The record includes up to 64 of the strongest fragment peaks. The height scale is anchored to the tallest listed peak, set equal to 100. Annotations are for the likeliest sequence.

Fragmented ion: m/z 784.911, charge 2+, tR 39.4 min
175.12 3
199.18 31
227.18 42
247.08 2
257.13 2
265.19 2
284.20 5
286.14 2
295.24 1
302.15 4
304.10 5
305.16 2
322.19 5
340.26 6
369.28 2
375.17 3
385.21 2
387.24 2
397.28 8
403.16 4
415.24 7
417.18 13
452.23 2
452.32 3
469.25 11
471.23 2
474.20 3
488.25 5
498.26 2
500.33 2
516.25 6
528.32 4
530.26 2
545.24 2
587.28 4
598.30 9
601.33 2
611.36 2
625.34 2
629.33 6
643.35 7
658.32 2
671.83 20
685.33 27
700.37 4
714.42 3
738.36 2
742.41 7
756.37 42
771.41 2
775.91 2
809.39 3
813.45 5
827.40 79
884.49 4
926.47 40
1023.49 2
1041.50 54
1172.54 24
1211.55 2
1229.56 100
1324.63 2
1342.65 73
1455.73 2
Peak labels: [(175.12, "y1"), (322.19, "y2"), (469.25, "y3"), (598.30, "y4"), (685.33, "y5"), (756.37, "y6"), (827.40, "y7"), (926.47, "y8"), (1041.50, "y9"), (1172.54, "y10"), (1229.56, "y11"), (1342.65, "y12"), (671.83, "y12^2"), (1455.73, "y13"), (227.18, "b2"), (340.26, "b3"), (397.28, "b4"), (528.32, "b5"), (643.35, "b6"), (742.41, "b7"), (813.45, "b8"), (884.49, "b9"), (305.16, "y2-17"), (452.23, "y3-17"), (738.36, "y6-18"), (809.39, "y7-18"), (1023.49, "y9-18"), (1211.55, "y11-18"), (1324.63, "y12-18"), (625.34, "b6-18"), (199.18, "a2"), (369.28, "a4"), (500.33, "a5"), (714.42, "a7"), (775.91, "precursor-18^2"), (247.08, "internal MD"), (284.20, "internal IIG"), (286.14, "internal DVA"), (302.15, "internal IGM"), (304.10, "internal GMD"), (403.16, "internal GMDV"), (415.24, "internal IIGM"), (417.18, "internal IGMD")]
ID: IIIGMDVAASEFFR (confidence 99%)
Chemical formula: C72H113N17O20S; Intensity explained: 92%; Backbone bonds with an ion: 13 of 13; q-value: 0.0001; Order not shown by the fragments: none

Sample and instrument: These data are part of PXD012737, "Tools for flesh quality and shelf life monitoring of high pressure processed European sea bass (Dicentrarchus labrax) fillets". In terms of species, the sample is from Dicentrarchus labrax. Experimental condition: run type: pooled QC. Proteolytic enzyme: trypsin. Spectrometer: TripleTOF 5600.